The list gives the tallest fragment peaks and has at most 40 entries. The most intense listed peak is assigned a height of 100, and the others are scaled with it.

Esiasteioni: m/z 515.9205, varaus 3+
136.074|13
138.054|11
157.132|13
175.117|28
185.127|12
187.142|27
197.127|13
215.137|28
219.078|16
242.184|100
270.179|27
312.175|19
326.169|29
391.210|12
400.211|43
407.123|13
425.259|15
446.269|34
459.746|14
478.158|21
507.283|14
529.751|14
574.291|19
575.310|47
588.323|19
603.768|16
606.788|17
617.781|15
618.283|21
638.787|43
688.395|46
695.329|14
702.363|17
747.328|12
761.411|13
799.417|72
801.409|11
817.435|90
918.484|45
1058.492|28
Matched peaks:
  175.117 y1
  312.175 y2
  425.259 y3
  588.323 y4
  702.363 y5
  799.417 y6
  400.211 y6++
  1058.492 y9
  529.751 y9++
  638.787 y11++
  695.329 y12++
  270.179 b2
  747.328 b7
  606.788 y11-CH4SO++
  242.184 a2
  157.132 internal-LA-CO
  185.127 internal-LA
  219.078 internal-AM(ox)
  407.123 internal-M(ox)SGD
  136.074 immonium Y
Best hit: (cam)-VLAM(ox)SGDPNYLHR [80%]; alternatively something unlisted [20%]
Measured neutral mass: 1544.740 Da

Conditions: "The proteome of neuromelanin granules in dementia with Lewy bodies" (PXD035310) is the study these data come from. This one is from Homo sapiens. Protein digestion was performed with trypsin. Which instrument and fragmentation? Orbitrap Fusion Lumos and HCD.